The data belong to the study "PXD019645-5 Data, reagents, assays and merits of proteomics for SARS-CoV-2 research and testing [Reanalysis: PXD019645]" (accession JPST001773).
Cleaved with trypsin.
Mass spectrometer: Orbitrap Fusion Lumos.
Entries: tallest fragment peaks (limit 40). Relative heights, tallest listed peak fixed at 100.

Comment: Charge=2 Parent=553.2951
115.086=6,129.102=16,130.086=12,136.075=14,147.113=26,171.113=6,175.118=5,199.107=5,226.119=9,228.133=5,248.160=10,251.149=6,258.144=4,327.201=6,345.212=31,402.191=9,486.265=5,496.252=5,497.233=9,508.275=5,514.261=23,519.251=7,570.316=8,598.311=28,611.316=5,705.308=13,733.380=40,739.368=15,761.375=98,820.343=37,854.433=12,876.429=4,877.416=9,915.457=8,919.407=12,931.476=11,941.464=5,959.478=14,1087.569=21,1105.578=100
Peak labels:
m/z 147.113: y1 +K
m/z 248.160: y2 +T
m/z 345.212: y3 +P
m/z 508.275: y4 +Y
m/z 402.191: b3 +NMR
m/z 598.311: b5 +PV
m/z 761.375: b6 +Y
m/z 959.478: b8 +PT
m/z 129.102: y1-H2O
m/z 130.086: y1-NH3
m/z 327.201: y3-H2O
m/z 941.464: b8-H2O
m/z 570.316: a5
m/z 733.380: a6
m/z 931.476: a8
m/z 1105.578: prec
m/z 136.075: Imm-Y
Peptide call: NMRPVYPTK (secure)
Modified residues: none
Theoretical neutral mass: 1104.5750 Da
Precursor mass error: +0.6 ppm
Residues whose order the peaks leave open: N1-R3, P4-V5